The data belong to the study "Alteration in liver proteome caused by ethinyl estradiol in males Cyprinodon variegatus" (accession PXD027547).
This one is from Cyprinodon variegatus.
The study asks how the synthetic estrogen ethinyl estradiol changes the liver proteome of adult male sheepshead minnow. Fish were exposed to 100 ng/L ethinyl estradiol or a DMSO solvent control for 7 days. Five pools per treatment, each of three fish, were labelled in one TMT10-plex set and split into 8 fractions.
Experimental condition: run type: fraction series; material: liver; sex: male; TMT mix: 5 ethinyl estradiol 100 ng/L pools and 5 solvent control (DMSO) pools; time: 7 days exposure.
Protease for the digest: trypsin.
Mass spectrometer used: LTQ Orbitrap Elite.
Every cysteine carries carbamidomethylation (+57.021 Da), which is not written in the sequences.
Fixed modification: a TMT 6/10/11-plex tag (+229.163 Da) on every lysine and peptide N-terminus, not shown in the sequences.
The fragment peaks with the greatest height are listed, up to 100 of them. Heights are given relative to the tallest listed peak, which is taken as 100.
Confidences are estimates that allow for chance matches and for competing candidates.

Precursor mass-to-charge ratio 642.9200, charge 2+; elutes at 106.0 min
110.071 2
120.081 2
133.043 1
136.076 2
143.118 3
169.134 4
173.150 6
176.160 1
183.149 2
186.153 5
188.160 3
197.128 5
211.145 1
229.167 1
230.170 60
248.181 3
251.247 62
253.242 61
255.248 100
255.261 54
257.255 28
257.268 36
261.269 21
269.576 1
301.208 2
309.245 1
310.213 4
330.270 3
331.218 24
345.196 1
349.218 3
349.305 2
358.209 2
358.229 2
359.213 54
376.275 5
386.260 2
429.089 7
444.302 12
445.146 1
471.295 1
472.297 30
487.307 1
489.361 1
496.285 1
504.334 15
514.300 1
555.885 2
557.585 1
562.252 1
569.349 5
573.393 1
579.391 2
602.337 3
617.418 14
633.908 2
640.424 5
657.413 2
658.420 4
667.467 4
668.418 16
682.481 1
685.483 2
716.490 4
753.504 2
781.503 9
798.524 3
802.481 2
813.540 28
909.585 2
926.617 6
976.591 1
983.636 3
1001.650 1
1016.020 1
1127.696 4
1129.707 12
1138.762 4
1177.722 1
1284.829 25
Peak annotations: 230.170 cleaved tag; 359.213 b1; 472.297 b2; 813.540 y5; 1284.829 prec; 331.218 a1; 668.418 b4; 504.334 y2; 617.418 y3; 444.302 a2; 781.503 b5; 926.617 y6; 569.349 b3; 640.424 a4; 667.467 int. PVLK; 1138.762 b6; 310.213 int. LPV; 716.490 y4; 753.504 a5; 633.908 prec-H2O^2+; 487.307 y2-NH3
Leading candidate: ELPVLKQ
Conf.: almost certain
Not ruled out: none found
Theoretical neutral mass: 1283.8219 Da | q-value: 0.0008 | Order taken from the database: none